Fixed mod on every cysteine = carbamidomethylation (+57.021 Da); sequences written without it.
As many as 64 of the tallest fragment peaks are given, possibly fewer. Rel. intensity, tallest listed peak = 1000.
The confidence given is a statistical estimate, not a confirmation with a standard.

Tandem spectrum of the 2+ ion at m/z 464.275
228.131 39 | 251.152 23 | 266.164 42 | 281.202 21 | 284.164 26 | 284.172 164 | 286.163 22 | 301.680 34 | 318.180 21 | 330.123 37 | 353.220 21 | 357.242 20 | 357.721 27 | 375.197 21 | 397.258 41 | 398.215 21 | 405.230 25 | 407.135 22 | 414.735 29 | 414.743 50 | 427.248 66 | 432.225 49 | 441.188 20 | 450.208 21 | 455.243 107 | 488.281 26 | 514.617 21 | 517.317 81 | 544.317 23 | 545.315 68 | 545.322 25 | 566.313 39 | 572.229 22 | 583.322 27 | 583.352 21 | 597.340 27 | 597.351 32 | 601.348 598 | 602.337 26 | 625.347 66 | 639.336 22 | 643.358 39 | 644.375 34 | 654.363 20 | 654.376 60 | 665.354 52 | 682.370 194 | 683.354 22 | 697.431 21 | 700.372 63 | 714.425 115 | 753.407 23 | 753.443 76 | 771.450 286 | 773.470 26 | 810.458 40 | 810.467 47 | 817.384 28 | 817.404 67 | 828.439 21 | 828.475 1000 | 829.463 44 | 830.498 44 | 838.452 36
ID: VGGLGFIHK
Confidence: 0.99
Could also be: none in contention
Molecular formula: C44H70N12O10
Protein: Inosine-5'-monophosphate dehydrogenase (guaB, A0A3M7TJC8)
Location: 67-75
Species: Chryseobacterium nematophagum
Observed mass: 926.535 Da
Peaks accounted for: [(284.172, "y2"), (397.258, "y3"), (544.317, "y4"), (601.348, "y5"), (714.425, "y6"), (357.721, "y6(2+)"), (771.450, "y7"), (828.475, "y8"), (414.743, "y8(2+)"), (644.375, "b7"), (266.164, "y2-H2O"), (251.152, "internal-IH"), (318.180, "internal-LGF"), (455.243, "internal-GFIH")]

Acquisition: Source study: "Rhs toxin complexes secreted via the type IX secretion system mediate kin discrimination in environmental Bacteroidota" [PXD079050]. In terms of species, the sample is from Chryseobacterium nematophagum. Conditions of this sample: material: culture supernatant (secreted proteins); genotype: wild type; time: overnight culture; extract: TCA precipitation. The enzyme used for digestion was trypsin. Measured on timsTOF HT.